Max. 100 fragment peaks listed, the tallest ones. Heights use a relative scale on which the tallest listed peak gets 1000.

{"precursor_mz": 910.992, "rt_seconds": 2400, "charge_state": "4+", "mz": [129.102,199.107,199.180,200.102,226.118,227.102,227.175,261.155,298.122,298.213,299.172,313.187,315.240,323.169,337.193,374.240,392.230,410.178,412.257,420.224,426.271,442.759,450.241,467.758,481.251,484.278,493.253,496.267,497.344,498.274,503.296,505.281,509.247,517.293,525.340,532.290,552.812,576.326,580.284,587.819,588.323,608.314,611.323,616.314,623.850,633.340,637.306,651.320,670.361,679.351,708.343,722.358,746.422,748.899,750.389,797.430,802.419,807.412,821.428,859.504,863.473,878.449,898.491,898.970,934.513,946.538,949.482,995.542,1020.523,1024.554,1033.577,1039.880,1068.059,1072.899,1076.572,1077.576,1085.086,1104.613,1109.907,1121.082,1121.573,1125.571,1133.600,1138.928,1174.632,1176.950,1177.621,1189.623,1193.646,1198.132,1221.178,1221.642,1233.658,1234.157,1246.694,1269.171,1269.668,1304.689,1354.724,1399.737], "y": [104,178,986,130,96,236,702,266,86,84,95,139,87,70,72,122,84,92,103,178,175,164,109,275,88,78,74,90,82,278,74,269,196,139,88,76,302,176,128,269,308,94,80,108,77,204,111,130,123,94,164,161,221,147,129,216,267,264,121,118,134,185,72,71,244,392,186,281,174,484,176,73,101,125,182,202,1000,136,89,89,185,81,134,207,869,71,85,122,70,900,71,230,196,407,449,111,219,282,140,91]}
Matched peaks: 261.155 (y_2 +NK), 374.240 (y_3 +L), 505.281 (y_4 +M), 633.340 (y_5 +Q), 746.422 (y_6 +L), 859.504 (y_7 +L), 946.538 (y_8 +S), 1077.576 (y_9 +M), 1174.632 (y_10 +P), 587.819 (y_10^2+), 1399.737 (y_12 +PQ), 748.899 (y_13^2+ +P), 797.430 (y_14^2+ +P), 1085.086 (y_19^2+), 1198.132 (y_21^2+ +PE), 1233.658 (y_22^2+ +A), 1269.171 (y_23^2+ +A), 1304.689 (y_24^2+ +A), 1138.928 (y_33^3+), 227.175 (b_2 +LL), 298.213 (b_3 +A), 426.271 (b_4 +Q), 525.340 (b_5 +V), 863.473 (b_9), 934.513 (b_10 +A), 467.758 (b_10^2+), 1033.577 (b_11 +V), 517.293 (b_11^2+), 1104.613 (b_12 +A), 552.812 (b_12^2+), 588.323 (b_13^2+ +A), 1246.694 (b_14 +A), 623.850 (b_14^2+), 1024.554 (b_21^2+), 1234.157 (b_25^2+), 129.102 (y_1-18), 616.314 (y_5-17), 1076.572 (y_19-17^2+), 1189.623 (y_21-17^2+), 199.180 (a_2), 497.344 (a_5), 199.107 (PE-28 internal), 200.102 (AQ internal), 226.118 (PQ internal), 227.102 (PE internal), 299.172 (AQV internal), 313.187 (LAQ internal), 323.169 (PQP internal), 412.257 (LAQV internal), 420.224 (PQPP internal), 576.326 (PPRPQ internal), 670.361 (PMSLLQ internal), 1269.668 (y_23^2+ isotope)
Best match: LLAQVSGGHAVAAAPEPPRPQPPPQPMSLLQMLNK, near certain, 99%
PTMs: none; Chemical formula: C162H266N46O45S2; Calculated mass: 3639.9382 Da; Intensity explained: 70%

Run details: Peptides were generated by digestion with trypsin. Spectrometer: Orbitrap Fusion.